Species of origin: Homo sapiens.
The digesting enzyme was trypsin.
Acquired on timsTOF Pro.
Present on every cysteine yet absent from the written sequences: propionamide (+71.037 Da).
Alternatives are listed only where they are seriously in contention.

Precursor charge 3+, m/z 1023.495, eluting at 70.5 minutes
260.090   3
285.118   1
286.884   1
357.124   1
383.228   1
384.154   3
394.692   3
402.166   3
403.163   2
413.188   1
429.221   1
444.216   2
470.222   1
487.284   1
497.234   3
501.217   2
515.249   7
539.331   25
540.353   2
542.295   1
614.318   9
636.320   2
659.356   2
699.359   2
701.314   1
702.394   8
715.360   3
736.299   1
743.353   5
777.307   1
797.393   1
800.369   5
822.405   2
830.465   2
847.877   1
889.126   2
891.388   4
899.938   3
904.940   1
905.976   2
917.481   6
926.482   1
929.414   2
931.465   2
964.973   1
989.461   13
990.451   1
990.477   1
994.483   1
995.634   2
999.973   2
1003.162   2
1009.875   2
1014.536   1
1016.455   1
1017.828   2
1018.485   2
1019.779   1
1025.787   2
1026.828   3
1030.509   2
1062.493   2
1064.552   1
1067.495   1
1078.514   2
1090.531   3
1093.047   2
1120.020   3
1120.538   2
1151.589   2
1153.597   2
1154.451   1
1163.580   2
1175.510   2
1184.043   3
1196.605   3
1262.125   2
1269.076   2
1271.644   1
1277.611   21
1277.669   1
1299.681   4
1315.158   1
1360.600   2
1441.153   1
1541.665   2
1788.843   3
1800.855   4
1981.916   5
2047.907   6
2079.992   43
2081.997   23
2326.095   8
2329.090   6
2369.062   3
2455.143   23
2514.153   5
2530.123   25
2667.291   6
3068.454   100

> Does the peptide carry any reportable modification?
Yes, as follows: oxidation on M9 and oxidation on M15.

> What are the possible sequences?
1) SGDAAIVEM[Oxidation]VPGKPM[Oxidation]CVESFSQYPPLGR [0.99]

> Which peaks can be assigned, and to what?
539.331: y5
702.394: y6 +Y
830.465: y7 +Q
917.481: y8 +S
1064.552: y9 +F
1151.589: y10 +S
2079.992: y18
2326.095: y20 +M[Oxidation]V
2455.143: y21 +E
1277.611: y22++ +V
2667.291: y23 +I
994.483: y27+++
260.090: b3 +SGD
402.166: b5 +AA
515.249: b6 +I
614.318: b7 +V
743.353: b8 +E
989.461: b10 +M[Oxidation]V
1271.644: b13 +PGK
636.320: b13++
1788.843: b17
1120.020: b21++
1184.043: b22++ +Q
2530.123: b23 +Y
1269.076: y22-NH3++
384.154: b5-H2O
497.234: b6-H2O
1067.495: b20-H2O++
1175.510: b22-NH3++
715.360: a8
1017.828: parent-NH3+++
3068.454: parent
403.163: CVE internal
701.314: PGKPM[Oxidation]C internal